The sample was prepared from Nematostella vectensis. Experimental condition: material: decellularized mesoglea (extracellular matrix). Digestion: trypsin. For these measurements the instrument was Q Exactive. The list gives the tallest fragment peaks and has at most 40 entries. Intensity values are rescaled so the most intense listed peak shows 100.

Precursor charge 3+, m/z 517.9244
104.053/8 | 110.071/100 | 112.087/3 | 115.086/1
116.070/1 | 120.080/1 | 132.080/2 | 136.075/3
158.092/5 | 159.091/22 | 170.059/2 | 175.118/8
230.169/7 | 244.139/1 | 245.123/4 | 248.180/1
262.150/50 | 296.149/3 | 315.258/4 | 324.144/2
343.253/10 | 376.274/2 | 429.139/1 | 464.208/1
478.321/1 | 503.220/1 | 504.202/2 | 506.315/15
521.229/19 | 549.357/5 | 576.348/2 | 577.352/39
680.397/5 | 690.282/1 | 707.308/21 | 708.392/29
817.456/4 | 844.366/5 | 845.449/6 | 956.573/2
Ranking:
* [TMT6plex]-IYAMHWGSDSR: 0.99
Elemental formula: C66[13C]4H103N18[15N]O19S | Calculated monoisotopic mass: 1550.7503 Da | Mass error: +0.7 ppm | Matched intensity: 96% | Source protein: Uncharacterized protein (NEMVEDRAFT_v1g105798, A7S5Z1) | Protein positions: 58-68 | Observed mass: 1550.751 Da | Order taken from the database: S8-D9
Ions assigned: 104.053 [imm(M)] | 110.071 [imm(H)] | 112.087 [imm(R-NH3)] | 136.075 [imm(Y)] | 158.092 [y(1)-NH3] | 159.091 [imm(W)] | 175.118 [y(1)] | 230.169 [cleaved tag] | 244.139 [y(2)-H2O] | 245.123 [y(2)-NH3] | 262.150 [y(2)] | 296.149 [HW-CO internal] | 315.258 [a(1)] | 324.144 [HW internal] | 343.253 [b(1)] | 464.208 [y(4)] | 478.321 [a(2)] | 503.220 [y(5)-H2O] | 504.202 [y(5)-NH3] | 506.315 [b(2)] | 521.229 [y(5)] | 549.357 [a(3)] | 577.352 [b(3)] | 680.397 [a(4)] | 690.282 [y(6)-NH3] | 707.308 [y(6)] | 708.392 [b(4)] | 817.456 [a(5)] | 844.366 [y(7)] | 845.449 [b(5)]